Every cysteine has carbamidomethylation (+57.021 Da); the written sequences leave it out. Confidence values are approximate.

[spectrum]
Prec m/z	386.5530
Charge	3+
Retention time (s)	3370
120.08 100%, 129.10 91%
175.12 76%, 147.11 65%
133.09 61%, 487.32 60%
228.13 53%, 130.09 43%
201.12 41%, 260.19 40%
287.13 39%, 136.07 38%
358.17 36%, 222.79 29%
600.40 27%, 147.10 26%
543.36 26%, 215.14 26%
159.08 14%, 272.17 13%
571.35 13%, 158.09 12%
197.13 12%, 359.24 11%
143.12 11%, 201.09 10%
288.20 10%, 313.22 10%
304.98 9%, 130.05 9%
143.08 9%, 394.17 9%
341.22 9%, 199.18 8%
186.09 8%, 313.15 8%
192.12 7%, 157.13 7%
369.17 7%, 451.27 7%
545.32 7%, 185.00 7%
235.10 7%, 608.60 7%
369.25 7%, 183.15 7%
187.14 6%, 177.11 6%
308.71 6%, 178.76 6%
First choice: TGQAAELGGLLK, almost certain
PTMs: none; Precursor mass error: -6.9 ppm; Matched intensity: 42%; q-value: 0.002; Organism: Mus musculus; Measured neutral mass: 1156.637 Da
Annotation: y1 = 147.11, y2 = 260.19, y3++ = 187.14, y5 = 487.32, y6 = 600.40, b2 = 159.08, b3 = 287.13, b4 = 358.17, y1-H2O = 129.10, y1-NH3 = 130.09, int. LGG = 228.13, int. LGGL = 341.22

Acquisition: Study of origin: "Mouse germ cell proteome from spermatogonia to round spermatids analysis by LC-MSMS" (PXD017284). Sampled organism(s): Mus musculus. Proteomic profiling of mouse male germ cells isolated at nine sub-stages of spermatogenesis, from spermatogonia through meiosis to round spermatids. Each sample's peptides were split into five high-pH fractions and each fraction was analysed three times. The sample: material: male germ cells; fraction: fraction 2. Enzyme used for proteolysis: trypsin. The fragmentation method was HCD, and the measurements were made on Q Exactive HF.